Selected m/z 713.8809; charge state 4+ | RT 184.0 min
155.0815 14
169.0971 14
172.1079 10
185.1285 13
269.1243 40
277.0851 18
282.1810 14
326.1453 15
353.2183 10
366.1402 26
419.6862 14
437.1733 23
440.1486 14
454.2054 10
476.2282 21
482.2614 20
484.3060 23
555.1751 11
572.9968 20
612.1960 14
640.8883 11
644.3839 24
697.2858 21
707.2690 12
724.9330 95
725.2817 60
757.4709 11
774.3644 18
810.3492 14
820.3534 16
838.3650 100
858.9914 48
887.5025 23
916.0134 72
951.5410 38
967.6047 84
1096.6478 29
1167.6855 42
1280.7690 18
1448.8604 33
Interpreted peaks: y5+ at 644.3839, y6+ at 757.4709, y8+ at 967.6047, y8++ at 484.3060, y9+ at 1096.6478, y10+ at 1167.6855, y11+ at 1280.7690, y11++ at 640.8883, y13+ at 1448.8604, y13++ at 724.9330, y16++ at 858.9914, y16+++ at 572.9968, y17++ at 887.5025, y18++ at 916.0134, b2+ at 277.0851, b3+ at 440.1486, b4+ at 555.1751, b5+ at 612.1960, b6+ at 725.2817, b7+ at 838.3650, b6-H2O+ at 707.2690, b7-CH4SO+ at 774.3644, b7-H2O+ at 820.3534, a6+ at 697.2858, int GP at 155.0815, int PA at 169.0971, int IA at 185.1285, int PGN at 269.1243, int PAL at 282.1810, int GPGN at 326.1453, int PALA at 353.2183, int PALAE at 482.2614
First choice: M[+15.9949]EYDGILIAGGPGNPALAEPLIQNVRK (0.99)
Modifications: oxidation on M1 | Elemental formula: C126H206N34O39S | Theoretical neutral mass: 2851.4902 Da | Intensity explained: 86% | From protein: Carbamoyl-phosphate synthase [ammonia], mitochondrial (CPS1, P31327) | Species: Homo sapiens | Order not shown by the fragments: M1-E2, I8-A9, P12-N14, P15-A16, P20-L21, Q23-K27

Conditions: The material is from Homo sapiens. The sample: method: Q Exactive, LC-MS/MS. Digestion: trypsin. Fragmentation: HCD.